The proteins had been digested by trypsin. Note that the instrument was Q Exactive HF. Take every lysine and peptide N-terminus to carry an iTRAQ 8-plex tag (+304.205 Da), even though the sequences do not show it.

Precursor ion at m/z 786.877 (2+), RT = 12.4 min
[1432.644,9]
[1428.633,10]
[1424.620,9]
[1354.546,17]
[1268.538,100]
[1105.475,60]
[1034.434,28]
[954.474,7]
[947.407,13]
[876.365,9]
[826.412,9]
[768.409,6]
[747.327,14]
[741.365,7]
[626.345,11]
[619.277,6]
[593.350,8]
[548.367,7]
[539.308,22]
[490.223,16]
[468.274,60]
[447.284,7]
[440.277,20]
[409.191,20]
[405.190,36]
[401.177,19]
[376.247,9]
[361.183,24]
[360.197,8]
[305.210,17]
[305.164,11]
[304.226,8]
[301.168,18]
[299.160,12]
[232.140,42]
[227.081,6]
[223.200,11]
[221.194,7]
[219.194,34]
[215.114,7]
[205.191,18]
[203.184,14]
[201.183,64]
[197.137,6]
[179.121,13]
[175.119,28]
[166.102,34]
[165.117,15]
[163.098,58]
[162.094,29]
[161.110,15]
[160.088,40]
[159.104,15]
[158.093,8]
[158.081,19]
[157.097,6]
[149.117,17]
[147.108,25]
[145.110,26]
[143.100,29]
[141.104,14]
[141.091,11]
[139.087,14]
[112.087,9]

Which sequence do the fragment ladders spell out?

A precursor at m/z 786.877 with charge 2+ means a neutral mass of 1571.739 Da.

Here is the y series, read from the C-terminus and starting from water plus a proton (19.018):
y1 175.119: +156.101 = R
y2 232.140: +57.021 = G
y3 361.183: +129.043 = E
y4 490.223: +129.040 = E
y5 619.277: +129.054 = E
y6 747.327: +128.050 = Q
y7 876.365: +129.038 = E
y8 947.407: +71.042 = A
y9 1034.434: +87.027 = S
y10 1105.475: +71.041 = A
Remainder from the last y ion to MH+: 467.27 = Y with the terminal +304.21

b series | from N-terminus | start H+ (1.007):
b1 468.274: +467.267 = Y with the terminal +304.21
b2 539.308: +71.034 = A
b3 626.345: +87.037 = S
b5 826.412: +200.067 = possibly A + E, or C + P
b6 954.474: +128.062 = Q

The match is YASAEQEEEGR (calculated mass 1571.737 Da).

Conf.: 0.99
Identified fragments:
mz,ion
112.09,Imm-R-NH3
158.09,y1-NH3
175.12,y1
215.11,y2-NH3
232.14,y2
305.21,whole tag
361.18,y3
440.28,a1
468.27,b1
490.22,y4
539.31,b2
619.28,y5
626.35,b3
747.33,y6
826.41,b5
876.37,y7
947.41,y8
954.47,b6
1034.43,y9
1105.48,y10